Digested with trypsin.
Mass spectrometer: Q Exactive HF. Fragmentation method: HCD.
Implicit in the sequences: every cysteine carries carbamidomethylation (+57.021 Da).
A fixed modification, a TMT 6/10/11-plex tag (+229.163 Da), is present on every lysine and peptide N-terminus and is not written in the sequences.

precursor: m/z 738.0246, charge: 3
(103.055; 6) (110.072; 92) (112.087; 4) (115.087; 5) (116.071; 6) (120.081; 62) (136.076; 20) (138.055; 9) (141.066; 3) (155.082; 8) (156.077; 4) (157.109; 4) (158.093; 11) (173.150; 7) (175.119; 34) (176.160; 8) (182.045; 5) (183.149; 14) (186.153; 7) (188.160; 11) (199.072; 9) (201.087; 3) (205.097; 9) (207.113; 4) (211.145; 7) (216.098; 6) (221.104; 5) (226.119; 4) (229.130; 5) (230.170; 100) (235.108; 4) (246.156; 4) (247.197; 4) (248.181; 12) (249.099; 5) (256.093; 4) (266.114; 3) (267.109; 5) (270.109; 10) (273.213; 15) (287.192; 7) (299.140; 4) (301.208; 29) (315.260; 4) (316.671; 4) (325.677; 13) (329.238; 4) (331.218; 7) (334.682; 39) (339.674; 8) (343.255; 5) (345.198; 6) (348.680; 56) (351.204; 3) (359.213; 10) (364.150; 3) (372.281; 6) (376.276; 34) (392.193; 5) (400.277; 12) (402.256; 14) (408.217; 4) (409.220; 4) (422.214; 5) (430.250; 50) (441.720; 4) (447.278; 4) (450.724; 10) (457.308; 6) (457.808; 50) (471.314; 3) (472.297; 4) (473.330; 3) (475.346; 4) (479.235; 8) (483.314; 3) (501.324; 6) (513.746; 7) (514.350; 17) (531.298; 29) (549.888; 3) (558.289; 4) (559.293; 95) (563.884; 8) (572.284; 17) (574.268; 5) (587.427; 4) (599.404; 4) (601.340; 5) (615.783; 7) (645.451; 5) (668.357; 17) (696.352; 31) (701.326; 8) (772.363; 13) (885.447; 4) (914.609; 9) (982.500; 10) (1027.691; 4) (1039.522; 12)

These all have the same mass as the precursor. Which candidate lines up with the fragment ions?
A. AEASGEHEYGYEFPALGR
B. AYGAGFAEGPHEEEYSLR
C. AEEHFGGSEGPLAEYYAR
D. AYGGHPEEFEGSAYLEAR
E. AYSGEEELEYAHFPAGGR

Best fit: C
How many b and y ions does each candidate match? 3 for A, 2 for B, 18 for C, 3 for D and 3 for E.

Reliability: very strong
Annotation: 230.170 intact tag | 559.293 b3 | 110.072 H immonium | 120.081 F immonium | 348.680 b4++ | 430.250 b2 | 175.119 y1 | 696.352 b4 | 301.208 b1 | 531.298 a3 | 136.076 Y immonium | 668.357 a4 | 572.284 y4 | 273.213 a1 | 402.256 a2 | 183.149 int(PL-CO) | 772.363 y6 | 1039.522 y9 | 158.093 y1-NH3 | 982.500 y8 | 450.724 b6++ | 205.097 int(FG) | 479.235 b7++ | 155.082 int(GP) | 339.674 b4-H2O++ | 701.326 y5 | 513.746 b8-H2O++ | 615.783 b10++ | 211.145 int(PL) | 422.214 b5++ | 392.193 y3-NH3 | 249.099 int(EH-H2O) | 267.109 int(EH) | 229.130 y2-NH3 | 246.156 y2 | 885.447 y7 | 409.220 y3 | 235.108 int(YA) | 157.109 y1-H2O | 441.720 b6-H2O++ | 112.087 R-NH3 immonium | 207.113 int(YA-CO) | 201.087 int(AE) | 364.150 int(AEY)